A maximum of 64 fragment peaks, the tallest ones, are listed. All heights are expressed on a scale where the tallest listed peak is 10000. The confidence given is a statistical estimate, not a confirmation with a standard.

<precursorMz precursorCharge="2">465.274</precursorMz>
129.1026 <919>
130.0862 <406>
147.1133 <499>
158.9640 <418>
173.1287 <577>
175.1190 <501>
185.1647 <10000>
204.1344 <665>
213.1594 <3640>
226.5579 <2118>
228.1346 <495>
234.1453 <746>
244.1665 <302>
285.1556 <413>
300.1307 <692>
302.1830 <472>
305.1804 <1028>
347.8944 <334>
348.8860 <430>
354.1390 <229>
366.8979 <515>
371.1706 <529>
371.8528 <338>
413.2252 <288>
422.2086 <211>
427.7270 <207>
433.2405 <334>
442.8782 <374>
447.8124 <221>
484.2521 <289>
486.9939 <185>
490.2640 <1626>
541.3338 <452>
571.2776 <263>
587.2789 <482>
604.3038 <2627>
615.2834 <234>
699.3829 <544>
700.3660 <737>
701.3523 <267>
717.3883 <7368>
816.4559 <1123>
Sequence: LVLNGQASK
Reliability: 0.99
Other possibilities: none
Formula: C40H72N12O13 | Monoisotopic mass: 928.5342 Da | Share of listed intensity explained: 76% | Observed mass: 928.533 Da
Interpreted peaks: y1-H2O (129.1026); y1-NH3 (130.0862); y1 (147.1133); a2 (185.1647); b2 (213.1594); int LN (228.1346); y2 (234.1453); int LNG (285.1556); int NGQ (300.1307); y3 (305.1804); y4 (433.2405); y5 (490.2640); y6-NH3 (587.2789); y6 (604.3038); y7-H2O (699.3829); y7-NH3 (700.3660); y7 (717.3883); y8 (816.4559)

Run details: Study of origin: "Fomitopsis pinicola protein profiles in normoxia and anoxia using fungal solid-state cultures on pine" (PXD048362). Sample source (organism): Fomitopsis pinicola. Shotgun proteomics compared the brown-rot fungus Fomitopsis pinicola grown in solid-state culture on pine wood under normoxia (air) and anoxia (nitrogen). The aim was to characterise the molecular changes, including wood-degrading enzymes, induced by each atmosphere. Protease: trypsin. The spectra were recorded on Orbitrap Exploris 480.